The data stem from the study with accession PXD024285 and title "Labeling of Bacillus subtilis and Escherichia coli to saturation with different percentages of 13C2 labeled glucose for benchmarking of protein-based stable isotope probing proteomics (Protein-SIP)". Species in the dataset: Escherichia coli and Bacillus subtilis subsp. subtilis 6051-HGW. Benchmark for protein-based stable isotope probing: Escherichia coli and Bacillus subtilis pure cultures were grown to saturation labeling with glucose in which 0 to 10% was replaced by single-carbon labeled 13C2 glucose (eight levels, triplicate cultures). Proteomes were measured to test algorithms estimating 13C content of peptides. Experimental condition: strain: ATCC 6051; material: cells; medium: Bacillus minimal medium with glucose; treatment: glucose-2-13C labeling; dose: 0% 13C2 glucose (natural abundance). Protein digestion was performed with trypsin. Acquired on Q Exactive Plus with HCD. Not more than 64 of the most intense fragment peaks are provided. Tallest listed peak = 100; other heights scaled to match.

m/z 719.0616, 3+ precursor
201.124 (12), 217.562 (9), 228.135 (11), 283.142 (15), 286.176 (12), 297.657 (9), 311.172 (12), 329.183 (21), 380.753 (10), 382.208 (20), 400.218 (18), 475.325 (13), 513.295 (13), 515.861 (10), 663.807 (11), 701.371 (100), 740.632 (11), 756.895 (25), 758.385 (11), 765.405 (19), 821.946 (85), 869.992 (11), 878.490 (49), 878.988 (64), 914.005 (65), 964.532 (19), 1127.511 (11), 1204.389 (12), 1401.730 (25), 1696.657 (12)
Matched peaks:
475.325 y4
1401.730 y13
701.371 y13²⁺
765.405 y14²⁺ +Q
821.946 y15²⁺ +I
878.490 y16²⁺ +I
914.005 y17²⁺ +A
964.532 y18²⁺ +T
228.135 b3 +AGV
329.183 b4 +T
400.218 b5 +A
513.295 b6 +I
756.895 y14-NH3²⁺
311.172 b4-H2O
382.208 b5-H2O
201.124 internal VT
283.142 internal QPG
286.176 internal TAI
878.988 y16²⁺+i
Top candidate: AGVTAIIQPGGSIRDEDSIKK
P(correct): 90%
PTMs: none; Formula: C92H159N27O32; Mass error: -0.7 ppm; Explained intensity: 84%; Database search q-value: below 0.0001; Source protein: Bifunctional purine biosynthesis protein PurH (purH, P12048); Residues: 474-494; Species: Bacillus subtilis; Precursor neutral mass: 2154.163 Da; Residues whose order the peaks leave open: A1-V3, P9-D17, S18-K21